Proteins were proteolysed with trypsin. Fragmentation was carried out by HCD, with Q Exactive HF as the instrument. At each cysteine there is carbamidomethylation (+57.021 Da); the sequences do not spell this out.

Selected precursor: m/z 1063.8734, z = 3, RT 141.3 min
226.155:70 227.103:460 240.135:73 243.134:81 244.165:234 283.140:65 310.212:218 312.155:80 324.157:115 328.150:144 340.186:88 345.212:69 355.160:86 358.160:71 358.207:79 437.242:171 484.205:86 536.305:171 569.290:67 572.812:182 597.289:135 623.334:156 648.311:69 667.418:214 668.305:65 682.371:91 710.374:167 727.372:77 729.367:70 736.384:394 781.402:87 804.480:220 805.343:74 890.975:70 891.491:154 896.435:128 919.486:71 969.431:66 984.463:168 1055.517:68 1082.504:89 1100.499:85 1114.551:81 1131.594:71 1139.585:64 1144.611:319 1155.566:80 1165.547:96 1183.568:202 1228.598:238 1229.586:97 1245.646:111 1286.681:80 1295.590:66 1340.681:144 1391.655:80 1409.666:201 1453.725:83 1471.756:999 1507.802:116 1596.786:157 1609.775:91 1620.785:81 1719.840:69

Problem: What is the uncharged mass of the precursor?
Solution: 3188.598 Da, where the mass equals 3 times (m/z − 1.00728).

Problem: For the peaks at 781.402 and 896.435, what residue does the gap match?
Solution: The spacing of 115.033 matches aspartate (D), whose residue mass is 115.027.

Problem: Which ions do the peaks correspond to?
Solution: y2 +PK = 244.165, y3 +N = 358.207, y6 +PVL = 667.418, y7 +H = 804.480, y8 +D = 919.486, y10 +PQ = 1144.611, y10++ = 572.812, y11 +T = 1245.646, y11++ = 623.334, y13 +PE = 1471.756, y13++ = 736.384, y16++ +PLV = 890.975, b2 +(pyro)-QK = 240.135, b3 +D = 355.160, b4 +E = 484.205, b5 +L = 597.289, b6 +I = 710.374, b7 +A = 781.402, b8 +D = 896.435, b9 +W = 1082.504, b10 +T = 1183.568, b12 +PE = 1409.666, y2-H2O = 226.155, y13-H2O = 1453.725, y13-H2O++ = 727.372, b10-H2O = 1165.547, b12-H2O = 1391.655, a5 = 569.290, a10 = 1155.566, internal PE = 227.103, internal EL = 243.134, internal PLV = 310.212, internal PEP = 324.157, internal TPE = 328.150, internal EPL = 340.186, internal DEL = 358.160, internal PEPL = 437.242, internal PEPLV = 536.305

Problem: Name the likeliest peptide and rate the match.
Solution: (pyro)-QKDELIADWTPEPLVPETPQDHPVLNPK (very high, 99%)

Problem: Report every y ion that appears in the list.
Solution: y2, y3, y6, y7, y8, y10, y11, y13 and y16.

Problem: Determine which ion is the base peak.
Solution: For m/z 1471.756, the assignment is y13: the last 13 residues (PETPQDHPVLNPK), charge 1+.

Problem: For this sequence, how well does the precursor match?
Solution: Calculation gives m/z 1063.8749, hence an error of -1.4 ppm.